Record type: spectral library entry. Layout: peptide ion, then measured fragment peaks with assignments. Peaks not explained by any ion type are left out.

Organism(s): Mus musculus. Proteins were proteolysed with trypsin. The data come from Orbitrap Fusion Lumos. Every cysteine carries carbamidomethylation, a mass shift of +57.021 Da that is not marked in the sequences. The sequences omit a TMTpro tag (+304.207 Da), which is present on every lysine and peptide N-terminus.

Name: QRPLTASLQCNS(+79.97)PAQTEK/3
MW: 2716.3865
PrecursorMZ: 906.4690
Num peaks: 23
297.155 83 int. PAQ
305.214 314 tag ion
396.232 78 y4-18^2
451.319 514 y1
489.283 80 y6^2
562.352 96 y2-18
580.362 273 y2
681.409 530 y3
792.444 106 y4-17
809.467 247 y4
880.506 101 y5
977.557 374 y6
1058.627 247 b7
1143.716 277 a8
1171.714 117 b8
1271.772 173 a9
1299.768 491 b9
1431.803 290 a10
1459.798 175 b10
1556.802 999 b11-17
1573.840 398 b11
1642.862 910 b12-98
1739.919 102 b13-98
Reliability: 99%